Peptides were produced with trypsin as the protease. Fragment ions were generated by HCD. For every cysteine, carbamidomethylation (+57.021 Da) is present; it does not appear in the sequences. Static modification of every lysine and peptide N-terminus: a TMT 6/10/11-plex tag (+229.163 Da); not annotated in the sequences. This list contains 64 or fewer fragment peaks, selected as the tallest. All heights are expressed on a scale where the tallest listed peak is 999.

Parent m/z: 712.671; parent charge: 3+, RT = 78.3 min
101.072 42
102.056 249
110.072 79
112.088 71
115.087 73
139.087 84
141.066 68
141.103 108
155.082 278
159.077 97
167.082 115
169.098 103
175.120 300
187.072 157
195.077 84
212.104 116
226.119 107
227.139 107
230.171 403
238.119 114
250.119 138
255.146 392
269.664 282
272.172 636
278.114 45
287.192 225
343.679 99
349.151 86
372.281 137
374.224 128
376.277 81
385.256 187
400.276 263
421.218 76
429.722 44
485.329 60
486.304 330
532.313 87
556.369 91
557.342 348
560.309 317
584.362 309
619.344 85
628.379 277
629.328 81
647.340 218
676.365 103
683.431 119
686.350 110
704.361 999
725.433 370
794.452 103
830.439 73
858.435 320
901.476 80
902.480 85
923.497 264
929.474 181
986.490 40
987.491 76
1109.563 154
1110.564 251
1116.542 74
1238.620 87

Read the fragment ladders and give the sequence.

Precursor: m/z 712.671; charge: 3+; neutral mass: 2134.991 Da.

The y series goes from the C-terminus, and its starting value is water plus a proton (19.018):
y1 175.120: +156.102 = R
y2 272.172: +97.052 = P
y3 385.256: +113.084 = L/I
y4 486.304: +101.048 = T
y5 557.342: +71.038 = A
y6 628.379: +71.037 = A
y7 725.433: +97.054 = P
From the final y ion to the whole peptide (MH+): 1410.57 = a gap, left open

For the b series, read from the N-terminus and start from a proton (1.007):
b1 287.192: +286.185 = G with the terminal +229.16
b2 400.276: +113.084 = L/I
b3 560.309: +160.033 = C(+57.02)
b4 647.340: +87.031 = S
b5 704.361: +57.021 = G
b7 858.435: +154.074 = a gap (could be G + P, in either order)
b8 929.474: +71.039 = A
b9 986.490: +57.016 = G

Between the cleavages of b 986.490 and y 725.433, by the precursor mass: 425.08 = a gap, left open

Combined: GLCSG[154.074 Da]AG[425.08 Da]PAATLPR. These steps give only the mass of each gap. Read L as L or I.

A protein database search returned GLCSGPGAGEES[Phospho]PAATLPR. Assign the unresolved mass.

- PG: calculated 154.074, observed 154.074
- EES[Phospho]: calculated 425.084, observed 425.08
Its calculated mass is 2134.992 Da, and the precursor gives 2134.991.

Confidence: confident, 99%
Fragment ions: 102.056 is imm E, 112.088 is imm R-NH3, 141.103 is internal PA-CO, 155.082 is internal GP, 159.077 is internal GE-CO, 169.098 is internal PA, 175.120 is y1, 187.072 is internal GE, 212.104 is internal GPG, 226.119 is internal PGA, 230.171 is intact tag, 255.146 is y2-NH3, 272.172 is y2, 287.192 is b1, 372.281 is a2, 385.256 is y3, 400.276 is b2, 486.304 is y4, 532.313 is a3, 557.342 is y5, 560.309 is b3, 619.344 is a4, 628.379 is y6, 629.328 is b4-H2O, 647.340 is b4, 676.365 is a5, 686.350 is b5-H2O, 704.361 is b5, 725.433 is y7, 794.452 is y8-H3PO4, 830.439 is a7, 858.435 is b7, 901.476 is a8, 902.480 is a8 isotope, 923.497 is y9-H3PO4, 929.474 is b8, 986.490 is b9, 1109.563 is y11-H3PO4